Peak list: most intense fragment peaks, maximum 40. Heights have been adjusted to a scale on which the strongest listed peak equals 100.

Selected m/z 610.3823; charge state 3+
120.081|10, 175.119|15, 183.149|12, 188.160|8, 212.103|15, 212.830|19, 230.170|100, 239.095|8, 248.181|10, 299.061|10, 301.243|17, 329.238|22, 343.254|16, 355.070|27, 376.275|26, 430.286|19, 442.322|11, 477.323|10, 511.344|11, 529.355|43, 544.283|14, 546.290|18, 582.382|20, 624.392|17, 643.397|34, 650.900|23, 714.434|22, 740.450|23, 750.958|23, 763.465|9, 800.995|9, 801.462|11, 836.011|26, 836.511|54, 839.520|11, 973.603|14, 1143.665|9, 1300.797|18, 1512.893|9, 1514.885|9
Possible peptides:
1) [+229.1629]-VTVPNVPIRFTK[+229.1629]: 99%
PTMs: a TMT 6/10/11-plex tag on the N-terminus and a TMT 6/10/11-plex tag on K12
Theoretical neutral mass: 1828.1340 Da
Mass error: -4.9 ppm
Explained intensity: 51%
Backbone bonds with an ion: 8 of 11
Precursor neutral mass: 1828.125 Da
Order taken from the database: P4-N5, P7-R9
Matched peaks:
120.081 → imm F
230.170 → tag ion
301.243 → a1
329.238 → b1
376.275 → y1
430.286 → b2
477.323 → y2
511.344 → b3-H2O
529.355 → b3
624.392 → y3
650.900 → y9++
740.450 → b5
750.958 → y11++
763.465 → y4-NH3
839.520 → b6
973.603 → y6-NH3
1300.797 → y9

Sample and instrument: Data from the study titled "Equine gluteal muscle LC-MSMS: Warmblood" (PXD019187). The sample was taken from Equus caballus. Sample details: strain: Warmblood; material: gluteus medius muscle; mixed groups: myofibrillar myopathy and control horses in one TMT10 set; extract: RIPA buffer protein extract, tryptic peptides. The protein sample was treated with trypsin for digestion. Instrument of acquisition: Q Exactive HF.